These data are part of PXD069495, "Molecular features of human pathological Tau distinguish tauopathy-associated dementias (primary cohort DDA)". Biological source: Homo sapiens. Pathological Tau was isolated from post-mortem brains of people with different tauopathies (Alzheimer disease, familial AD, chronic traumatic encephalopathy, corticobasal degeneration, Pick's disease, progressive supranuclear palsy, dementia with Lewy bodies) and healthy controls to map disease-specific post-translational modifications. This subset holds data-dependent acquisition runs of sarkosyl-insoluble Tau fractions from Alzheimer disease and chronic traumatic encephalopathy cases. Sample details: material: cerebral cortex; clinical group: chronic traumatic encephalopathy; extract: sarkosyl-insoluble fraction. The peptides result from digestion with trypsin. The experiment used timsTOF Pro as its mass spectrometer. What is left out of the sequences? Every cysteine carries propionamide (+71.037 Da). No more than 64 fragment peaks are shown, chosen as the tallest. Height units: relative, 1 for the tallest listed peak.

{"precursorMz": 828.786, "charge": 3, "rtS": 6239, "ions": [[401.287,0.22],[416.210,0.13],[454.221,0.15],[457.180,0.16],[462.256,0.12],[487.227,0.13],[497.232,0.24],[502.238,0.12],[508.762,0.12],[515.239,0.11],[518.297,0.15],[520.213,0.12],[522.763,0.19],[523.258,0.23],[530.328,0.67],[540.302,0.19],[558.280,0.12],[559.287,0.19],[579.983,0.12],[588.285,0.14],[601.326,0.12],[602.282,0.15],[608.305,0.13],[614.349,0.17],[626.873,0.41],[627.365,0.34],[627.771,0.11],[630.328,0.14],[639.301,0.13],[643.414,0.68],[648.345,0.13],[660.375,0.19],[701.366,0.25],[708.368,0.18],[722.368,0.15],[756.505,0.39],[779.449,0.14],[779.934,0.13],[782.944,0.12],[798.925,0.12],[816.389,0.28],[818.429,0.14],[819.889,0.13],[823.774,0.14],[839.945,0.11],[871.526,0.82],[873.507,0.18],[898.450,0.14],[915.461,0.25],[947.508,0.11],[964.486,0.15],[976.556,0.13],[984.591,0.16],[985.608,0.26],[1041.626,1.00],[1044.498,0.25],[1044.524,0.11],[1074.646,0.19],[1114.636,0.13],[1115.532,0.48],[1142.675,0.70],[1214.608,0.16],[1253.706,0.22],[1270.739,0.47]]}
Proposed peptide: ITLGCAADVEAVQTGLDLLEILR
Certainty: 99%
Modifications: only the fixed ones; Theoretical neutral mass: 2483.3305 Da; Explained intensity: 55%; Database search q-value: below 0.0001; Protein's organism: Homo sapiens; Neutral mass: 2483.336 Da; Stretches of unproven order: I1-C5, G15-L16, I21-R23
Peak assignments: 1041.63 -> y9, 871.53 -> y7, 1142.68 -> y10, 643.41 -> y5, 530.33 -> y4, 1115.53 -> b11, 1270.74 -> y11, 626.87 -> y11-H2O 2+, 756.51 -> y6, 627.37 -> y11-NH3 2+, 816.39 -> b8, 701.37 -> b7, 1044.50 -> b10, 915.46 -> b9, 401.29 -> y3, 1253.71 -> y11-NH3, 559.29 -> b5, 1214.61 -> b12, 630.33 -> b6